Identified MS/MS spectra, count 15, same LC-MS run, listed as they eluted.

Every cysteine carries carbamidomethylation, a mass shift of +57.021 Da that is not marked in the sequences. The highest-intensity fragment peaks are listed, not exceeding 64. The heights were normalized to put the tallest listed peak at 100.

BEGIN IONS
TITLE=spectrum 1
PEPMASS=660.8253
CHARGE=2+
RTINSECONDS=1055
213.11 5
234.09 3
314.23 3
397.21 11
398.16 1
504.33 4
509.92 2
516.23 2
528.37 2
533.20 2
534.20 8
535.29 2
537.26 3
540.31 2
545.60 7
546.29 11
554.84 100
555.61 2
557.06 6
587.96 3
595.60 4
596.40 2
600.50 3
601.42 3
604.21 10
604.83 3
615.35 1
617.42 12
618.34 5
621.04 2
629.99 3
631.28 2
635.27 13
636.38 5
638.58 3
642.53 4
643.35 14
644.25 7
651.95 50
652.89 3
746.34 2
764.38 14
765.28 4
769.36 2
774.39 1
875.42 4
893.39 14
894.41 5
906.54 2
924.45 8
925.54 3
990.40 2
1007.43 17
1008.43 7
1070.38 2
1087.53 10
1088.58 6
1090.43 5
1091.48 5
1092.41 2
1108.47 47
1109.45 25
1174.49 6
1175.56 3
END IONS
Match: LVTNEETHYSK
Confidence: 0.99
Modified residues: none
Monoisotopic mass: 1319.6357 Da
Bond coverage: 10 of 10
Measured neutral mass: 1319.636 Da
Marked peaks:
* 234.09 = y2
* 397.21 = y3
* 534.20 = y4
* 635.27 = y5
* 764.38 = y6
* 893.39 = y7
* 1007.43 = y8
* 504.33 = y8(2+)
* 1108.47 = y9
* 554.84 = y9(2+)
* 604.21 = y10(2+)
* 213.11 = b2
* 314.23 = b3
* 924.45 = b8
* 1087.53 = b9
* 1174.49 = b10
* 516.23 = y4-18
* 746.34 = y6-18
* 875.42 = y7-18
* 990.40 = y8-17
* 1090.43 = y9-18
* 1091.48 = y9-17
* 769.36 = b7-18
* 906.54 = b8-18
* 651.95 = precursor-18(2+)
* 398.16 = y3 iso1
* 535.29 = y4 iso1
* 636.38 = y5 iso1
* 765.28 = y6 iso1
* 894.41 = y7 iso1
* 925.54 = b8 iso1
* 1008.43 = y8 iso1
* 1088.58 = b9 iso1
* 1092.41 = y9-17 iso1
* 1109.45 = y9 iso1
* 1175.56 = b10 iso1

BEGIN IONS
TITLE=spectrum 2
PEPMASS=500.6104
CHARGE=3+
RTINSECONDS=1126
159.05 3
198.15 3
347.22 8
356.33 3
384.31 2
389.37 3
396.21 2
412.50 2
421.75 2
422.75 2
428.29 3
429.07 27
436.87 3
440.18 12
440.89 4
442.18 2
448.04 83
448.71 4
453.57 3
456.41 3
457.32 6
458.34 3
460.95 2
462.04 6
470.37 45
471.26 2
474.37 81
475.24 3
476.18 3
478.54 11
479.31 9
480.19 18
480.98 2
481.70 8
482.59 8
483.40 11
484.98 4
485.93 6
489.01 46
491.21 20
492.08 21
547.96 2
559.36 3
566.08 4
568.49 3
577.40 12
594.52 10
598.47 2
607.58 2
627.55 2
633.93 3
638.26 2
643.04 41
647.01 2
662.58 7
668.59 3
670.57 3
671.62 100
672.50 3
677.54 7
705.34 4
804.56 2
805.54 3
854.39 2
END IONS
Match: GTGPGGRIVKDDVTK
Confidence: 0.99
Modified residues: none
Monoisotopic mass: 1498.8104 Da
Bond coverage: 7 of 14
Measured neutral mass: 1498.809 Da
Marked peaks:
* 347.22 = y3
* 705.34 = y6
* 594.52 = y11(2+)
* 643.04 = y12(2+)
* 429.07 = y12(3+)
* 671.62 = y13(2+)
* 448.04 = y13(3+)
* 481.70 = y14(3+)
* 159.05 = b2
* 677.54 = b14(2+)
* 198.15 = b3-18
* 577.40 = y5 or b12(2+)

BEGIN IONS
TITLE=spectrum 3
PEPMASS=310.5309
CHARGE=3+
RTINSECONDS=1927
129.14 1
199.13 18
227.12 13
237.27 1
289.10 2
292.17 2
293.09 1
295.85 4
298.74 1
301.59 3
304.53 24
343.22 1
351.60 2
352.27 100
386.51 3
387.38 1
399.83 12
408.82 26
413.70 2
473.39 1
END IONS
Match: LLTERLGK
Confidence: 0.99
Modified residues: none
Monoisotopic mass: 928.5706 Da
Bond coverage: 3 of 7
Measured neutral mass: 928.571 Da
Marked peaks:
* 301.59 = y5(2+)
* 352.27 = y6(2+)
* 408.82 = y7(2+)
* 227.12 = b2
* 399.83 = y7-18(2+)
* 199.13 = a2
* 304.53 = precursor-18(3+)

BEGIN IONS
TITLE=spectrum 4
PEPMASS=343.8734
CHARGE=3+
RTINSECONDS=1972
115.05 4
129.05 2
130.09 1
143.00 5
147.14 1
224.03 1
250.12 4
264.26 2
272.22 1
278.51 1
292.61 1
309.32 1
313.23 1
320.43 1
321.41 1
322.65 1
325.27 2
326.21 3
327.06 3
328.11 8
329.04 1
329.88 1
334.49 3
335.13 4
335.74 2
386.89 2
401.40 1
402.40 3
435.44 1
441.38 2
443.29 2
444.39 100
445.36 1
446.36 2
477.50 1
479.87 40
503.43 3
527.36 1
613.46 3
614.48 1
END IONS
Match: AADRLGVSIK
Confidence: 0.99
Modified residues: none
Monoisotopic mass: 1028.5978 Da
Bond coverage: 5 of 9
Measured neutral mass: 1028.598 Da
Marked peaks:
* 446.36 = y4
* 503.43 = y5
* 386.89 = y7(2+)
* 444.39 = y8(2+)
* 479.87 = y9(2+)
* 143.00 = b2
* 115.05 = a2

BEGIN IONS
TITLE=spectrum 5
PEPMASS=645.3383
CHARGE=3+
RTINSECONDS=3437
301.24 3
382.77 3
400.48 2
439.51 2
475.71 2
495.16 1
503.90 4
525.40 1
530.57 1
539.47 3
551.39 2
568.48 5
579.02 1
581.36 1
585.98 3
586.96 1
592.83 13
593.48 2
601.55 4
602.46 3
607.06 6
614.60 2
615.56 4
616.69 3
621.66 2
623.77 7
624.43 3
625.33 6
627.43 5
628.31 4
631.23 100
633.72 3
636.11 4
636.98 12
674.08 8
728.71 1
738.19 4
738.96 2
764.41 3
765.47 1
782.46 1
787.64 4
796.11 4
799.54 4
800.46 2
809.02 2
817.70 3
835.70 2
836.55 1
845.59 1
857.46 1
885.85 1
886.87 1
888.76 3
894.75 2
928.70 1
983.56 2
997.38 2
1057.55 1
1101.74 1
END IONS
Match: ASSDVKPGDELTVRFGQK
Confidence: 0.90
Modified residues: none
Monoisotopic mass: 1932.9905 Da
Bond coverage: 6 of 17
Measured neutral mass: 1932.993 Da
Marked peaks:
* 539.47 = y9(2+)
* 625.33 = y11(2+)
* 674.08 = y12(2+)
* 738.19 = y13(2+)
* 787.64 = y14(2+)
* 888.76 = y16(2+)
* 592.83 = y16(3+)

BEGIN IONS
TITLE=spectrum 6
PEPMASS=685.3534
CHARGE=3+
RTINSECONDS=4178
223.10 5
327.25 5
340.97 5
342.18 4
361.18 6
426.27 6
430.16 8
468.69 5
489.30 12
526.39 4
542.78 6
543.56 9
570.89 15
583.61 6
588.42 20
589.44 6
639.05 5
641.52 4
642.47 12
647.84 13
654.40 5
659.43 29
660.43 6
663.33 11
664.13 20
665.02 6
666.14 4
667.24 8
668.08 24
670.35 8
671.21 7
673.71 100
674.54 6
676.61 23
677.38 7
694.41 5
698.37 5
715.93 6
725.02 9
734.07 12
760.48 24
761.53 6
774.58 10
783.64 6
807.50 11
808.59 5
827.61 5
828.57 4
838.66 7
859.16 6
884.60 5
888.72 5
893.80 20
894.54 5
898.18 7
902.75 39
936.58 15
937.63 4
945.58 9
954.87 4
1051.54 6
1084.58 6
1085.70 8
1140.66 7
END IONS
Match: SYSSRILEDDQTAVQTLK
Confidence: 0.99
Modified residues: none
Monoisotopic mass: 2053.0328 Da
Bond coverage: 12 of 17
Measured neutral mass: 2053.038 Da
Marked peaks:
* 361.18 = y3
* 489.30 = y4
* 588.42 = y5
* 659.43 = y6
* 760.48 = y7
* 859.16 = y15(2+)
* 902.75 = y16(2+)
* 694.41 = b6
* 807.50 = b7
* 936.58 = b8
* 1051.54 = b9
* 526.39 = b9(2+)
* 647.84 = b11(2+)
* 698.37 = b12(2+)
* 734.07 = b13(2+)
* 783.64 = b14(2+)
* 898.18 = b16(2+)
* 641.52 = y6-18
* 642.47 = y6-17
* 725.02 = b13-18(2+)
* 774.58 = b14-18(2+)
* 945.58 = b17-18(2+)
* 223.10 = a2
* 589.44 = y5 iso1
* 660.43 = y6 iso1
* 761.53 = y7 iso1
* 808.59 = b7 iso1
* 937.63 = b8 iso1

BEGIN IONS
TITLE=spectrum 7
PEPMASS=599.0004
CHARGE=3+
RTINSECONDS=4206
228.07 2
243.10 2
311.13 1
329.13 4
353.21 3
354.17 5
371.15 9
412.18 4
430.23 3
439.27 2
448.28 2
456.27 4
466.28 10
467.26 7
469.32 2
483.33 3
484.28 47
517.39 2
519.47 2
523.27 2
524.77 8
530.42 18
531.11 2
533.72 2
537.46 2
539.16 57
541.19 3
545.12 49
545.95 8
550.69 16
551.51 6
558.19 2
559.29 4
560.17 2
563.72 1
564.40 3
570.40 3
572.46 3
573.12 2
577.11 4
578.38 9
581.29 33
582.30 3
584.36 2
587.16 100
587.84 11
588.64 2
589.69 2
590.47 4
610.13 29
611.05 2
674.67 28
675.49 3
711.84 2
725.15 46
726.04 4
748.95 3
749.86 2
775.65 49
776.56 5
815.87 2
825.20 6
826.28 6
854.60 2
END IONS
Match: SGTTTEPAIAFRIFRK
Confidence: 0.99
Modified residues: none
Monoisotopic mass: 1793.9788 Da
Bond coverage: 7 of 15
Measured neutral mass: 1793.979 Da
Marked peaks:
* 610.13 = y10(2+)
* 674.67 = y11(2+)
* 725.15 = y12(2+)
* 775.65 = y13(2+)
* 854.60 = y15(2+)
* 577.11 = b6
* 539.16 = b11(2+)
* 550.69 = b15(3+)
* 329.13 = b4-18
* 559.29 = b6-18
* 560.17 = b6-18 iso1

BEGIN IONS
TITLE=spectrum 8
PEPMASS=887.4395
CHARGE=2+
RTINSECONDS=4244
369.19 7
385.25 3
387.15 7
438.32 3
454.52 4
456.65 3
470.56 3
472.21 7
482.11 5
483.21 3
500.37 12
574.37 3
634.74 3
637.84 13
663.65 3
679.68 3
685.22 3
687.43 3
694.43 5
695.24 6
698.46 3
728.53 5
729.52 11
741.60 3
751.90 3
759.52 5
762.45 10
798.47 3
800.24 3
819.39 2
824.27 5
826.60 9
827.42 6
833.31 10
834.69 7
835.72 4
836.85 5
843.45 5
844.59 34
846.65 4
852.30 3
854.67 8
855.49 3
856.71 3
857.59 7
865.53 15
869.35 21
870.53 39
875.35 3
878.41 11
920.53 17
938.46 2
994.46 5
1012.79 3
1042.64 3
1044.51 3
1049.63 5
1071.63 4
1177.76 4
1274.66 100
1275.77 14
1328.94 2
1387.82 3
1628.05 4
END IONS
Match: TGIDLPQESAGMQTTPK
Confidence: 0.99
Modified residues: none
Monoisotopic mass: 1772.8615 Da
Bond coverage: 8 of 16
Measured neutral mass: 1772.864 Da
Marked peaks:
* 574.37 = y5
* 762.45 = y7
* 833.31 = y8
* 920.53 = y9
* 1049.63 = y10
* 1274.66 = y12
* 637.84 = y12(2+)
* 1387.82 = y13
* 694.43 = y13(2+)
* 751.90 = y14(2+)
* 387.15 = b4
* 500.37 = b5
* 854.67 = b8
* 687.43 = y6-18
* 369.19 = b4-18
* 994.46 = b10-18
* 878.41 = precursor-18(2+)
* 855.49 = b8 iso1
* 1275.77 = y12 iso1

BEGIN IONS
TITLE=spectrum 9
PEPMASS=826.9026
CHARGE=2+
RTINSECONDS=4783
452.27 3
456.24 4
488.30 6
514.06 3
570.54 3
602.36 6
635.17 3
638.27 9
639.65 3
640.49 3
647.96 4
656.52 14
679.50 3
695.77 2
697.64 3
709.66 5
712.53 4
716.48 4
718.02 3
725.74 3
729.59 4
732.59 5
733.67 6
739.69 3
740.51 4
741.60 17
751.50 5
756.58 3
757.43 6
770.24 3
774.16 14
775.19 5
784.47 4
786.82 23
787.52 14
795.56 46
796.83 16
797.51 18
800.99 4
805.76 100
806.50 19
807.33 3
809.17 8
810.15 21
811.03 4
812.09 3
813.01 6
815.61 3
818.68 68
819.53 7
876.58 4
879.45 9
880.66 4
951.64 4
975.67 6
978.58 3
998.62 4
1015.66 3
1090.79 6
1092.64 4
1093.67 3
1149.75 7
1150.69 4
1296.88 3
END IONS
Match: GGGANFGNVQIGESFAK
Confidence: 0.99
Modified residues: none
Monoisotopic mass: 1651.7954 Da
Bond coverage: 7 of 16
Measured neutral mass: 1651.791 Da
Marked peaks:
* 452.27 = y4
* 638.27 = y6
* 751.50 = y7
* 879.45 = y8
* 978.58 = y9
* 1092.64 = y10
* 741.60 = y14(2+)
* 774.16 = b9
* 1015.66 = b11
* 757.43 = b9-17
* 775.19 = b9 iso1
* 1093.67 = y10 iso1

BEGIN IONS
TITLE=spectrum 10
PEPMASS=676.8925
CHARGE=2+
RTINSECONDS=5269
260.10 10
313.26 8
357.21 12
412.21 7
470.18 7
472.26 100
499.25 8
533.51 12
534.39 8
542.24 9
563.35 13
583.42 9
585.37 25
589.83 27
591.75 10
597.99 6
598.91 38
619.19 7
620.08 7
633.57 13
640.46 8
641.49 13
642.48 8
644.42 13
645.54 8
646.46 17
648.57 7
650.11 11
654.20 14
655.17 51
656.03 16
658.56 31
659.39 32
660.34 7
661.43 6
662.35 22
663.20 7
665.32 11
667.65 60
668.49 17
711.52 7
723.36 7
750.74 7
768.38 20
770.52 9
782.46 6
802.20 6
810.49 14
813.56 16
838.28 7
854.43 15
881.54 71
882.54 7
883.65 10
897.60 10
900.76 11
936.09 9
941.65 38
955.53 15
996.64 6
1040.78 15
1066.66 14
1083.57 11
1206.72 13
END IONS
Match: VAAAVQEVLPDIK
Confidence: 0.99
Modified residues: none
Monoisotopic mass: 1351.7711 Da
Bond coverage: 7 of 12
Measured neutral mass: 1351.770 Da
Marked peaks:
* 260.10 = y2
* 472.26 = y4
* 585.37 = y5
* 813.56 = y7
* 941.65 = y8
* 1040.78 = y9
* 313.26 = b4
* 412.21 = b5
* 768.38 = b8
* 881.54 = b9
* 1206.72 = b12
* 357.21 = y3-18
* 667.65 = precursor-18(2+)
* 882.54 = b9 iso1

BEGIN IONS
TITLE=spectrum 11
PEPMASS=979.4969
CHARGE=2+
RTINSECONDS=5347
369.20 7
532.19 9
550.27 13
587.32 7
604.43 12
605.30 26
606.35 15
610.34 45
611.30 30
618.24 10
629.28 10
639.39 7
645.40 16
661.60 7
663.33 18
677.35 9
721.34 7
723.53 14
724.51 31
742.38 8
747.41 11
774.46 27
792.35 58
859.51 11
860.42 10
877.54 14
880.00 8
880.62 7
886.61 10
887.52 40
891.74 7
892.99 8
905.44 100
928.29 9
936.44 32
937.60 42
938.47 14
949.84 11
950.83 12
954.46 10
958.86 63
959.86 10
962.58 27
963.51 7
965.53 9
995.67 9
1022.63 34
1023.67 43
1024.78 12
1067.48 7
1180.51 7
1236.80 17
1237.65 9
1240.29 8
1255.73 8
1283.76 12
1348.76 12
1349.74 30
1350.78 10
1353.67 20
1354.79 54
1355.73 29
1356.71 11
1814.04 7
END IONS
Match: RLAGPDIPAMPYAPTMEK
Confidence: 0.90
Modified residues: none
Monoisotopic mass: 1956.9801 Da
Bond coverage: 5 of 17
Measured neutral mass: 1956.979 Da
Marked peaks:
* 605.30 = y5
* 936.44 = y8
* 1067.48 = y9
* 618.24 = y11(2+)
* 1348.76 = y12
* 610.34 = b6
* 1022.63 = b10
* 1353.67 = b13
* 677.35 = b13(2+)
* 587.32 = y5-18
* 723.53 = b7 or y13-18(2+)

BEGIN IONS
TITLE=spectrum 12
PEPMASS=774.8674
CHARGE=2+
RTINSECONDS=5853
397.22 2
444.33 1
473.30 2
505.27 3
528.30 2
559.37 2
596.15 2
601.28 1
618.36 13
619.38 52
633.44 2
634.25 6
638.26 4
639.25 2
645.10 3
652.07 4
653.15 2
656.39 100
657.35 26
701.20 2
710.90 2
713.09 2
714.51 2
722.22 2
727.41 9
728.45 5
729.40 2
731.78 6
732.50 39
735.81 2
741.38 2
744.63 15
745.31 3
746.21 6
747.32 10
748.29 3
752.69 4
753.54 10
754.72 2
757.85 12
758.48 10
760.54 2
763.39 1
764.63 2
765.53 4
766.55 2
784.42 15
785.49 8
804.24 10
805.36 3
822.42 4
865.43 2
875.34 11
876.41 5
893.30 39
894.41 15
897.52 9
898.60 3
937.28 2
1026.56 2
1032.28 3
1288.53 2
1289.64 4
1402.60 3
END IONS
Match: EMFDELGAPPSDIK
Confidence: 0.99
Modified residues: none
Monoisotopic mass: 1547.7178 Da
Bond coverage: 8 of 13
Measured neutral mass: 1547.720 Da
Marked peaks:
* 559.37 = y5
* 656.39 = y6
* 727.41 = y7
* 784.42 = y8
* 897.52 = y9
* 1288.53 = y12
* 822.42 = b7
* 893.30 = b8
* 1289.64 = b12
* 1402.60 = b13
* 505.27 = b4-18
* 634.25 = b5-18
* 747.32 = b6-18
* 804.24 = b7-18
* 875.34 = b8-18
* 657.35 = y6 iso1
* 728.45 = y7 iso1
* 785.49 = y8 iso1
* 876.41 = b8-18 iso1
* 894.41 = b8 iso1
* 898.60 = y9 iso1

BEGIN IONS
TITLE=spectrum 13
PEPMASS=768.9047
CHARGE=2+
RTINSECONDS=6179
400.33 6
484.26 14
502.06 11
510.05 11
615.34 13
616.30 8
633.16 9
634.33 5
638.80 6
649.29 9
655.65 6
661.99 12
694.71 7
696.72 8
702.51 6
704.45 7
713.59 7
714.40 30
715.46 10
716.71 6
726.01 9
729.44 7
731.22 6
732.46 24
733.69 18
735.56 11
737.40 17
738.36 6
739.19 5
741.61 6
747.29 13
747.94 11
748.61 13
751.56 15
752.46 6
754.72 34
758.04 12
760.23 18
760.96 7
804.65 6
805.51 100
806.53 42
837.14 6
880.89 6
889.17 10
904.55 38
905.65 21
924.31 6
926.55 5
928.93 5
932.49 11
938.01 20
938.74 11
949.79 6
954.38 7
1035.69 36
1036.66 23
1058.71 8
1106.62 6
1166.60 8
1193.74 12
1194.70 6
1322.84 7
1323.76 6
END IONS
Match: TIESAMVPTEAFLK
Confidence: 0.90
Modified residues: none
Monoisotopic mass: 1535.7905 Da
Bond coverage: 6 of 13
Measured neutral mass: 1535.795 Da
Marked peaks:
* 805.51 = y7
* 904.55 = y8
* 1035.69 = y9
* 1106.62 = y10
* 1193.74 = y11
* 1322.84 = y12
* 661.99 = y12(2+)
* 732.46 = b7
* 484.26 = b5-18
* 615.34 = b6-18
* 714.40 = b7-18
* 704.45 = a7
* 760.23 = precursor-18(2+)
* 715.46 = b7-18 iso1
* 806.53 = y7 iso1
* 905.65 = y8 iso1
* 1036.66 = y9 iso1
* 1194.70 = y11 iso1
* 1323.76 = y12 iso1

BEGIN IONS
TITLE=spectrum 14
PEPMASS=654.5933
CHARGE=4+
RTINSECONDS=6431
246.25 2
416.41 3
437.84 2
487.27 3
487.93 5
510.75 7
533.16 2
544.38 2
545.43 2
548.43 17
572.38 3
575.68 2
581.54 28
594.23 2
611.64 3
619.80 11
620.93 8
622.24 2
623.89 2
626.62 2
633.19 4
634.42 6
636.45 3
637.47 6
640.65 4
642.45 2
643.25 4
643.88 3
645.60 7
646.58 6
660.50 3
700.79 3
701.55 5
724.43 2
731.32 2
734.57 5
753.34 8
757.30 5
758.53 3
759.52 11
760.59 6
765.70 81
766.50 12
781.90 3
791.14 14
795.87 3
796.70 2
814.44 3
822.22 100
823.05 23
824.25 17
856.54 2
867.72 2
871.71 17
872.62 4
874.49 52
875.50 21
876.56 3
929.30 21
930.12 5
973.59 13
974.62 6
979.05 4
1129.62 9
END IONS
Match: LRPFLLRDGGDCELVDVDEGIVK
Confidence: 0.99
Modified residues: only the fixed ones
Monoisotopic mass: 2614.3425 Da
Bond coverage: 8 of 22
Measured neutral mass: 2614.344 Da
Marked peaks:
* 246.25 = y2
* 416.41 = y4
* 545.43 = y5
* 660.50 = y6
* 759.52 = y7
* 874.49 = y8
* 973.59 = y9
* 765.70 = b13(2+)
* 822.22 = b14(2+)
* 548.43 = b14(3+)
* 871.71 = b15(2+)
* 581.54 = b15(3+)
* 929.30 = b16(2+)
* 619.80 = b16(3+)
* 791.14 = b21(3+)
* 642.45 = y6-18
* 856.54 = y8-18
* 760.59 = y7 iso1
* 875.50 = y8 iso1
* 974.62 = y9 iso1

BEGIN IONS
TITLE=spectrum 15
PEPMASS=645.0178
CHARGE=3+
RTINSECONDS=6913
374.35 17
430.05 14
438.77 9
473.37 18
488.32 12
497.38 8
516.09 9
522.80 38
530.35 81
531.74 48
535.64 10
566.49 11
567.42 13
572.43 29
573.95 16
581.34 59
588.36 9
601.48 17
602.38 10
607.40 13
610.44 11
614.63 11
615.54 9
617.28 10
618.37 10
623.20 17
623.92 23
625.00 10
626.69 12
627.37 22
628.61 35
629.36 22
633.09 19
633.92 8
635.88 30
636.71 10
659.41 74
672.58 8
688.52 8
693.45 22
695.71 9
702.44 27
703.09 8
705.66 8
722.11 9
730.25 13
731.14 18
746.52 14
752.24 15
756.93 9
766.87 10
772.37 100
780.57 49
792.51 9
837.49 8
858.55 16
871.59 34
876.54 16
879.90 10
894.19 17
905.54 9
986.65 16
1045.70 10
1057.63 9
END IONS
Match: QYERSVIADVLEGVNLK
Confidence: 0.99
Modified residues: none
Monoisotopic mass: 1932.0316 Da
Bond coverage: 10 of 16
Measured neutral mass: 1932.032 Da
Marked peaks:
* 374.35 = y3
* 473.37 = y4
* 530.35 = y5
* 659.41 = y6
* 772.37 = y7
* 871.59 = y8
* 986.65 = y9
* 1057.63 = y10
* 756.93 = y14(2+)
* 876.54 = b7
* 438.77 = b7(2+)
* 531.74 = b9(2+)
* 581.34 = b10(2+)
* 702.44 = b12(2+)
* 731.14 = b13(2+)
* 780.57 = b14(2+)
* 837.49 = b15(2+)
* 522.80 = b9-18(2+)
* 894.19 = b16(2+) or y16-18(2+)

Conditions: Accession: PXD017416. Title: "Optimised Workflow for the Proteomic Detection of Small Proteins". The biological material was derived from Bacillus subtilis subsp. subtilis str. 168. The peptides come from proteins digested with trypsin. Tandem mass spectra were obtained by CID. Fragments were measured at unit resolution, so match them within 0.5 m/z.